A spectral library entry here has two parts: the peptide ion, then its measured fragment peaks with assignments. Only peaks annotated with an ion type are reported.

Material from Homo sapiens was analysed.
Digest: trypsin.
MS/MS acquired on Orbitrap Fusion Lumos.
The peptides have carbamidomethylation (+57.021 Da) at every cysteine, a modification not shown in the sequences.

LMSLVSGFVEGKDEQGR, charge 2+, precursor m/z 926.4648
169.097 5 VS-H2O internal
173.129 7 SL-CO internal
187.109 4 VS internal
201.123 7 SL internal
217.136 14 a2
232.139 9 y2
245.132 15 b2
300.191 9 SLV internal
314.153 24 b3-H2O
332.164 33 b3
360.201 7 y3
427.238 17 b4-H2O
489.240 14 y4
654.810 10 y12 2+
704.345 8 y13 2+
704.841 9 y13 2+ isotope
789.382 32 y7
804.407 11 y15 2+
918.424 36 y8
1017.497 30 y9
1164.563 15 y10
1221.586 38 y11
1308.615 100 y12
1407.685 34 y13
1607.798 17 y15
Estimated probability: 99%

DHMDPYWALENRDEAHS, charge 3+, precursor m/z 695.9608
159.091 21 imm W
225.097 33 a2
235.081 10 b2-H2O
243.108 21 y2
253.092 100 b2
366.123 8 b3-H2O
384.133 24 b3
481.144 10 b4-H2O
499.159 28 b4
785.358 13 y13-H2O 2+
794.364 21 y13 2+
828.361 12 y7
851.872 9 y14 2+
957.403 9 y8
1070.479 16 y9
1141.523 20 y10
1327.620 16 y11
Estimated probability: 99%